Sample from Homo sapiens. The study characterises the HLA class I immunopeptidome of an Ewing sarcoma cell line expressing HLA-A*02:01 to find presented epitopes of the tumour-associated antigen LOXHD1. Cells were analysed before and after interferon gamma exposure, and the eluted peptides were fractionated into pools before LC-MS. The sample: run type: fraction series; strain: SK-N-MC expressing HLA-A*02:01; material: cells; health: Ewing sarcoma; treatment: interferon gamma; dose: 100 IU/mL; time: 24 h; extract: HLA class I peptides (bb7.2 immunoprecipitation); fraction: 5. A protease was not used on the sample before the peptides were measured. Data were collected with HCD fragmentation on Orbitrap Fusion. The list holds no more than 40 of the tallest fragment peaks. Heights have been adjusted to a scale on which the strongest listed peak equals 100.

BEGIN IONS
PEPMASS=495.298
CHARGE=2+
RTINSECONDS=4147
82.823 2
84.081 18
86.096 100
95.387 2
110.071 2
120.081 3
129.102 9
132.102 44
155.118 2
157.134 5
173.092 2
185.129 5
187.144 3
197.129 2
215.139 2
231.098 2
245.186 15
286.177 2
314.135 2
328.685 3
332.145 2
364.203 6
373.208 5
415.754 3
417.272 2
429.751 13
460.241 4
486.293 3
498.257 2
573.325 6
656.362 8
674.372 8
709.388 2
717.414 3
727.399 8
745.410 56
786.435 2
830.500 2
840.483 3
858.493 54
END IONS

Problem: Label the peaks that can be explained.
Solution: 132.102 is y1+ +L | 245.186 is y2+ +L | 417.272 is y4+ +TA | 460.241 is b4+ | 573.325 is b5+ +L | 674.372 is b6+ +T | 745.410 is b7+ +A | 373.208 is b7++ | 858.493 is b8+ +L | 429.751 is b8++ | 656.362 is b6-H2O+ | 328.685 is b6-H2O++ | 727.399 is b7-H2O+ | 364.203 is b7-H2O++ | 840.483 is b8-H2O+ | 717.414 is a7+ | 830.500 is a8+ | 486.293 is precursor-H2O++ | 157.134 is internal AL-CO | 173.092 is internal TA | 185.129 is internal AL | 187.144 is internal LT-CO | 197.129 is internal LT-H2O | 215.139 is internal LT | 231.098 is internal TE | 286.177 is internal LTA | 314.135 is internal TTE-H2O | 332.145 is internal TTE | 84.081 is imm. K-NH3 | 86.096 is imm. L/I

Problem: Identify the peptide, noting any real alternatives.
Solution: KTTELTALL
Match probability: 0.99

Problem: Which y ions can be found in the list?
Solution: y1, y2 and y4.

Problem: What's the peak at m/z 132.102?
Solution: The identity of the m/z 132.102 peak is y1+: the last residue (L), charge 1+.

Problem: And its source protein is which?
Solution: Oxysterol-binding protein-related protein 1 (OSBPL1A, Q9BXW6), residues 153 to 161.

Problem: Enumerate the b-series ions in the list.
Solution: b4, b5, b6, b7 and b8.